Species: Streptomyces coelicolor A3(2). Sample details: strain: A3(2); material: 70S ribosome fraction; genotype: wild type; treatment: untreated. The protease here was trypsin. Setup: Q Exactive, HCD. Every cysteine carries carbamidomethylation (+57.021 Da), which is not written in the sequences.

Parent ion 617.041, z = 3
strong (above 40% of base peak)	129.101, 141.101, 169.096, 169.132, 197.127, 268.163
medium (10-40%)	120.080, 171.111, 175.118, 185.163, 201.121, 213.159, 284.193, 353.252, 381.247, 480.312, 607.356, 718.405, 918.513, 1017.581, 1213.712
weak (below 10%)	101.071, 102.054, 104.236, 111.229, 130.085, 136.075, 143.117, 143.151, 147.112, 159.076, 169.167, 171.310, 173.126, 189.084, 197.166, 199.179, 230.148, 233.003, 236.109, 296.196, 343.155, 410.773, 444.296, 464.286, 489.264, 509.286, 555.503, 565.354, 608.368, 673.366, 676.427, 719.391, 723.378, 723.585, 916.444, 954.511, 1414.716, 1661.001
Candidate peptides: {"GVPAVIVPVVSLTKDNIK": "90%"}
Modifications: none
Calculated mass: 1848.1084 Da
Intensity explained: 41%
Bonds covered: 6 of 17
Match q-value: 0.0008
Protein's organism: Streptomyces coelicolor
Precursor neutral mass: 1848.101 Da
Residues whose order the peaks leave open: G1-V7, P8-V9, S11-L12, T13-K14, D15-I17
Peak identities: 268.163 is VPA internal, 129.101 is a2, 381.247 is PAVI internal, 480.312 is PAVIV internal, 1213.712 is y11, 607.356 is y11++, 718.405 is y6, 918.513 is y8, 1017.581 is y9, 284.193 is AVI internal, 130.085 is y1-NH3, 296.196 is VPV internal, 147.112 is y1, 489.264 is y4